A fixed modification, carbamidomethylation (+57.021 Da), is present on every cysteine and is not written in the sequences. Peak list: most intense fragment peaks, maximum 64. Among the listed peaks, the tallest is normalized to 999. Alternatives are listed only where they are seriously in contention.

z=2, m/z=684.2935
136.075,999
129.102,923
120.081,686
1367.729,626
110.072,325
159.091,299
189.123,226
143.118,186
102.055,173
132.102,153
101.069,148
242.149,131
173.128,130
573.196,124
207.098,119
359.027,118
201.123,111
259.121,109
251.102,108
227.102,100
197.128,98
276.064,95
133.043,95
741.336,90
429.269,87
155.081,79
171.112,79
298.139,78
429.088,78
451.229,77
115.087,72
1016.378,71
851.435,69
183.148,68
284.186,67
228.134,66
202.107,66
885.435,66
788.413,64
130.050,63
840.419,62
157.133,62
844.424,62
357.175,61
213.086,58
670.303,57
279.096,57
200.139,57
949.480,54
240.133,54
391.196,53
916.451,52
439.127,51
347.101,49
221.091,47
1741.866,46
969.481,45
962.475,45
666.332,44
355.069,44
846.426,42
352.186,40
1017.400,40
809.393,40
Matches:
1. LQDSPEACDYGL: 99%
Formula: C57H86N14O23S
Precursor error: +1.0 ppm
Cleavages seen: 7 of 11
Species: Mus musculus
Stretches of unproven order: L1-Q2, S4-E6, C8-D9
Labelled peaks: {"132.102": "y(1) +L", "189.123": "y(2) +G", "352.186": "y(3) +Y", "242.149": "b(2) +LQ", "357.175": "b(3) +D", "670.303": "b(6) +SPE", "741.336": "b(7) +A", "171.112": "y(2)-H2O", "298.139": "int. PEA", "347.101": "int. ACD", "439.127": "int. CDY", "573.196": "int. PEACD", "101.069": "imm(Q)", "102.055": "imm(E)", "133.043": "imm(C(cam))", "136.075": "imm(Y)"}

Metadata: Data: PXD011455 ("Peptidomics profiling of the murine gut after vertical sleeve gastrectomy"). The sample was obtained from Mus musculus. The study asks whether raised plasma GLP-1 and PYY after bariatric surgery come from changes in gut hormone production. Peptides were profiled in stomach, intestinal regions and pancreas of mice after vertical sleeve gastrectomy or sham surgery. Conditions of this sample: extract: 80% acetonitrile supernatant, HLB solid phase extraction, reduced and alkylated peptides. Protease treatment was omitted before the peptides were measured. Which instrument? Q Exactive.